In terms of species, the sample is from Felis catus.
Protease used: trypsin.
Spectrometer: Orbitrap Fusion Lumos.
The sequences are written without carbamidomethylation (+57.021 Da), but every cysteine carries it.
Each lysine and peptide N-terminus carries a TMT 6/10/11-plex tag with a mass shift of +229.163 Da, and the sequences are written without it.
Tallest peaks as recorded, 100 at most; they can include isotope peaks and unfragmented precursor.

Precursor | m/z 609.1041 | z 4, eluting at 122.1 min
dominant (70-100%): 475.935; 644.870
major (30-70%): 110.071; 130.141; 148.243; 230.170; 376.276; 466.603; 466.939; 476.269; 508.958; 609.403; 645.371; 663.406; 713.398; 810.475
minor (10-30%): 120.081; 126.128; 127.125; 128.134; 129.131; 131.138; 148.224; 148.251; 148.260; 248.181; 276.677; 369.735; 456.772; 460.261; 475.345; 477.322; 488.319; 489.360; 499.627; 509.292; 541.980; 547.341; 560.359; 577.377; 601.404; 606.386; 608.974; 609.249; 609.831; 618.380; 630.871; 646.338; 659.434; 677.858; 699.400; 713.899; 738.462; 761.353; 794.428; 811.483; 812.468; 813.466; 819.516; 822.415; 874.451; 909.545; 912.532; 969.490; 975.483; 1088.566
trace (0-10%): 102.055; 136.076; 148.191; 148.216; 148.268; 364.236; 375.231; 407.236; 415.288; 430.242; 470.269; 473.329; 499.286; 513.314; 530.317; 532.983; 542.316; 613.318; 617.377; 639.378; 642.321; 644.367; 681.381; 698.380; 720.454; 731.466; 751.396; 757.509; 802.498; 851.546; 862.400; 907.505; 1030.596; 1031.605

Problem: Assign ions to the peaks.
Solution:
m/z 376.28: y1 +K
m/z 475.35: y2 +V
m/z 606.39: y3 +M
m/z 663.41: y4 +G
m/z 810.48: y5 +F
m/z 909.55: y6 +V
m/z 460.26: b2 +TE
m/z 646.34: b3 +W
m/z 874.45: b5 +LD
m/z 644.87: b7 2+ +GK
m/z 713.40: b8 2+ +H
m/z 475.94: b8 3+
m/z 508.96: b9 3+ +V
m/z 812.47: b10 2+ +V
m/z 541.98: b10 3+
m/z 415.29: int. GK
m/z 530.32: int. DGK
m/z 102.06: Imm-E
m/z 110.07: Imm-H
m/z 120.08: Imm-F
m/z 230.17: whole tag
m/z 126.13: reporter ion
m/z 127.13: reporter ion
m/z 128.13: reporter ion
m/z 129.13: reporter ion
m/z 130.14: reporter ion
m/z 131.14: reporter ion
m/z 476.27: b8 3+ isotope
m/z 509.29: b9 3+ isotope
m/z 542.32: b10 3+ isotope
m/z 645.37: b7 2+ isotope
m/z 713.90: b8 2+ isotope
m/z 811.48: y5 isotope

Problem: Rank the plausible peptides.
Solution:
- TEWLDGKHVVFGMVK (0.99)